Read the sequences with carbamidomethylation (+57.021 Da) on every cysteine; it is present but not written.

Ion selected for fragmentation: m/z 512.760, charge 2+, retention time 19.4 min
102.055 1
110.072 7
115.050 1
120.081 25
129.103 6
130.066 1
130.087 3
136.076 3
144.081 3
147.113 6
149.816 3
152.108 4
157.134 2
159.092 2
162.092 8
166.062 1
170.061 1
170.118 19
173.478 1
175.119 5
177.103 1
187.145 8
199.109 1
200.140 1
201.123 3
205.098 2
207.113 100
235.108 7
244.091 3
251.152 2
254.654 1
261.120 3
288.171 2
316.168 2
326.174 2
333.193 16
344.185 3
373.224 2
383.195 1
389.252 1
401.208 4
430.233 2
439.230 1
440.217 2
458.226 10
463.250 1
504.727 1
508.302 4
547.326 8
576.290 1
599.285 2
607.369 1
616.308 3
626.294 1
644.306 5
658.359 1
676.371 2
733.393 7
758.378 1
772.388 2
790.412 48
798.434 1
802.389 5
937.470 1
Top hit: SFGGEK[hydroxyisobutyryl]WK
Assignment confidence: 90%
Modifications: hydroxyisobutyrylation on K6; Backbone bonds with an ion: 7 of 7; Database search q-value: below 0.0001; Taxon: Mus musculus; Observed mass: 1023.505 Da
Assigned peaks:
102.055 imm(E)
115.050 internal GG
120.081 imm(F)
129.103 y1-H2O+
130.087 y1-NH3+
147.113 y1+
159.092 imm(W)
177.103 internal FG-CO
205.098 internal FG
207.113 a2+
235.108 b2+
244.091 internal GGE
316.168 y2-NH3+
326.174 internal EK[hydroxyisobutyryl]-H2O
333.193 y2+
344.185 internal EK[hydroxyisobutyryl]
458.226 internal GGEK[hydroxyisobutyryl]
547.326 y3+
658.359 y4-H2O+
676.371 y4+
733.393 y5+
790.412 y6+
937.470 y7+

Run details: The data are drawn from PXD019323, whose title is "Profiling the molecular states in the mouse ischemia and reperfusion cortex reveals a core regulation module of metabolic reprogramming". The sample derives from Mus musculus. The sample was digested using trypsin. Acquisition: HCD on Q Exactive Plus.